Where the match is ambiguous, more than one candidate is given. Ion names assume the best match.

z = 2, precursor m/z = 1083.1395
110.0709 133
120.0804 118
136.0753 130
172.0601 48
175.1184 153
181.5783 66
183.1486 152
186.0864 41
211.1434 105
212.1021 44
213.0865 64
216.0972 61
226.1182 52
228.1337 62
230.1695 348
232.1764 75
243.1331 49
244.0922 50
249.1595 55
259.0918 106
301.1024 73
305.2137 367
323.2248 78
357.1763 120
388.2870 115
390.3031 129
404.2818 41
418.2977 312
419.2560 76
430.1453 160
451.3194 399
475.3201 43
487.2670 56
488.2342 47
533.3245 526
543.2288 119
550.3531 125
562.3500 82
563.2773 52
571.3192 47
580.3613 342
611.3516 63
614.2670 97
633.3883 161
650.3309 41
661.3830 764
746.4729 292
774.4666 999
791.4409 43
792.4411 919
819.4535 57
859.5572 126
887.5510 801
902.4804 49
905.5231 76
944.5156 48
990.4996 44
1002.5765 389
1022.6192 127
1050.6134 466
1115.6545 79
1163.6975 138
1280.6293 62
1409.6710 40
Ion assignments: b4 at 774.4666; y4 at 792.4411; b5 at 887.5510; b3 at 661.3830; b2 at 533.3245; b6 at 1050.6134; y1 at 451.3194; y6 at 1002.5765; tag ion at 305.2137; y2 at 580.3613; b1 at 418.2977; a4 at 746.4729; a3 at 633.3883; int(IP-CO) at 183.1486; b7 at 1163.6975; Imm-Y at 136.0753; a1 at 390.3031; a6 at 1022.6192; a5 at 859.5572; int(DQL) at 357.1763; int(IP) at 211.1434; y2-H2O at 562.3500; y7 at 1115.6545; y5 at 905.5231; int(PD) at 213.0865; int(DQ-CO) at 216.0972; int(DQ) at 244.0922
Putative IDs:
1. (tmtpro)-LDQLIYIPLPDEK(tmtpro): very high
Modified residues: a TMTpro tag on the N-terminus and a TMTpro tag on K13 | Chemical formula: C89[13C]14H167N17[15N]4O28 | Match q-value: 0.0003 | Observed mass: 2164.264 Da | Order not fixed by the main ion series: P10-D11

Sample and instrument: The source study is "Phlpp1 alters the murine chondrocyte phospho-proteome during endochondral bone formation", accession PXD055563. The sample derives from Mus musculus. Peptides were generated by digestion with trypsin. Which instrument? Orbitrap Fusion Lumos.